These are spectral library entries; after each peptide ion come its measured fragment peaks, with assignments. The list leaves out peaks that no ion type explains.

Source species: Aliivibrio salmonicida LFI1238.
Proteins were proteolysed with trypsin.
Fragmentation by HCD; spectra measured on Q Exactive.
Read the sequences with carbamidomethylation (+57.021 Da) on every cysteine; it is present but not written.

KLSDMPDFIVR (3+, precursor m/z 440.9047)
{787.364, 11.7} b7
{746.418, 24.6} y6
{728.409, 7.6} y6-18
{649.366, 44.4} y5
{631.355, 5.2} y5-18
{575.285, 27.0} b5
{557.276, 4.5} b5-18
{547.291, 7.4} a5
{534.339, 65.7} y4
{444.245, 43.9} b4
{426.234, 6.9} b4-18
{387.271, 48.3} y3
{373.713, 13.0} y6^2
{370.244, 3.6} y3-17
{364.708, 3.0} y6-18^2
{360.155, 7.6} int PDF
{334.106, 3.8} int SDM
{329.218, 8.2} b3
{316.150, 7.6} int LSD
{311.207, 4.4} b3-18
{298.139, 3.4} int LSD-18
{274.187, 58.2} y2
{267.673, 4.8} y4^2
{263.102, 5.4} int DF
{261.159, 8.3} int FI
{257.160, 18.1} y2-17
{242.186, 8.2} b2
{233.165, 14.9} int FI-28
{224.175, 4.0} b2-18
{214.191, 5.2} a2
{213.160, 4.6} int IV
{213.087, 50.3} int PD
{185.165, 7.0} int IV-28
{185.092, 14.5} int PD-28
{175.119, 62.2} y1
{158.092, 11.5} y1-17
{157.108, 3.1} y1-18
{120.081, 100.0} Imm-F
{112.087, 3.6} Imm-R-17
{104.053, 65.5} Imm-M
{101.108, 3.0} a1
Estimated confidence: 99%

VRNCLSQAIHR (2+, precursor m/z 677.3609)
{1179.606, 16.0} b10
{1151.607, 4.3} a10
{1098.544, 12.9} y9
{1042.544, 18.9} b9
{1014.547, 9.3} a9
{984.503, 4.9} y8
{929.456, 4.7} b8
{901.464, 4.1} a8
{711.386, 11.3} y6
{668.850, 40.3} precursor-17^2
{668.356, 18.4} precursor-18^2
{627.829, 7.9} y10^2
{590.305, 3.2} b10^2
{496.299, 3.1} y4
{465.234, 3.2} b8^2
{370.219, 4.9} b3
{312.178, 10.7} y2
{295.151, 11.9} y2-17
{256.177, 3.4} b2
{251.151, 2.7} int IH
{239.149, 24.1} b2-17
{175.119, 100.0} y1
{158.092, 9.2} y1-17
{157.108, 3.5} y1-18
{112.087, 5.0} Imm-R-17
{110.071, 67.2} Imm-H
Estimated confidence: 99%

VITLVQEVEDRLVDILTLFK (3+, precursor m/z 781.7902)
{1282.702, 7.4} b11
{1066.103, 44.2} y18^2
{1057.100, 3.4} y18-18^2
{1015.579, 6.7} y17^2
{959.037, 26.0} y16^2
{909.503, 19.4} y15^2
{900.497, 9.3} y15-18^2
{849.505, 4.7} y7
{845.474, 8.6} y14^2
{734.479, 18.4} y6
{667.395, 4.5} y11^2 13C
{666.896, 4.1} y11^2
{621.397, 4.7} y5
{609.382, 5.3} y10^2
{508.313, 16.8} y4
{427.291, 7.8} b4
{409.281, 11.3} b4-18
{407.265, 12.2} y3
{399.296, 3.8} a4
{357.176, 8.1} int VQE
{328.223, 4.0} int ITL
{314.207, 32.6} b3
{310.212, 9.2} int ITL-18
{296.197, 29.3} b3-18
{294.181, 41.3} y2
{276.170, 4.3} y2-18
{229.118, 6.1} int EV
{228.134, 9.0} int VQ
{215.139, 30.8} int IT
{213.160, 46.5} b2
{201.123, 6.8} int EV-28
{200.139, 5.4} int VQ-28
{197.128, 9.0} int IT-18
{187.144, 35.6} int IT-28
{185.165, 100.0} a2
Estimated confidence: 99%